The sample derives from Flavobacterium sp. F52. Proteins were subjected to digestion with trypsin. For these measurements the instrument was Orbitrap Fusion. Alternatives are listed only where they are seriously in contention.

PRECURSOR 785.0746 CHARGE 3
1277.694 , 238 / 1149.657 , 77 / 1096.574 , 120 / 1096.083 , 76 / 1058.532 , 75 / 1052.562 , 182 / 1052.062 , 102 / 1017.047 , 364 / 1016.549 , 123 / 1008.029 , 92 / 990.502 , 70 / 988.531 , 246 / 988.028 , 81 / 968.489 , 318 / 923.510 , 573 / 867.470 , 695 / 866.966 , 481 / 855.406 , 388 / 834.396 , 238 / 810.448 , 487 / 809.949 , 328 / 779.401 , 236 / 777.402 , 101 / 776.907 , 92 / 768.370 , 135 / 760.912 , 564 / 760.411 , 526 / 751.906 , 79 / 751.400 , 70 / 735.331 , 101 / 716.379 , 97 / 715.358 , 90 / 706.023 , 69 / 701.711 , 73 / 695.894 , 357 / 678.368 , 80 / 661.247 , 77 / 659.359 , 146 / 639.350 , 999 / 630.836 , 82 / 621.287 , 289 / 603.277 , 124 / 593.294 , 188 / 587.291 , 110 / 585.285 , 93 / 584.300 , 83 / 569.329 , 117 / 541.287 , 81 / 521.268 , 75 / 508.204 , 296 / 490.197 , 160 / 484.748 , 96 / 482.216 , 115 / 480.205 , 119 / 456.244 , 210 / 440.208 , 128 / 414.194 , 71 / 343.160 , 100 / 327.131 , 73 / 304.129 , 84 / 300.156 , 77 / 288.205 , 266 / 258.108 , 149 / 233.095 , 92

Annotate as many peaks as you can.
288.205: y2 +LR, 768.370: y6, 855.406: y7 +S, 968.489: y8 +I, 484.748: y8++, 541.287: y9++ +I, 1277.694: y11 +PV, 639.350: y11++, 695.894: y12++ +I, 760.411: y13++ +E, 809.949: y14++ +V, 866.966: y15++ +N, 923.510: y16++ +L, 988.028: y17++ +E, 1016.549: y18++ +G, 1052.062: y19++ +A, 701.711: y19+++, 508.204: b5, 621.287: b6 +L, 735.331: b7 +N, 834.396: b8 +V, 630.836: y11-NH3++, 751.400: y13-H2O++, 751.906: y13-NH3++, 1008.029: y18-NH3++, 233.095: b2-H2O, 304.129: b3-H2O, 490.197: b5-H2O, 603.277: b6-H2O, 480.205: a5, 593.294: a6, 779.401: precursor-NH3+++, 258.108: internal AGE, 300.156: internal GEL, 343.160: internal NVE, 456.244: internal ELNV, 760.912: y13++ M+1, 810.448: y14++ M+1, 867.470: y15++ M+1, 1052.562: y19++ M+1

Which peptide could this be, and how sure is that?
YSAGELNVEIPVIISNHNDLR
Match confidence: confident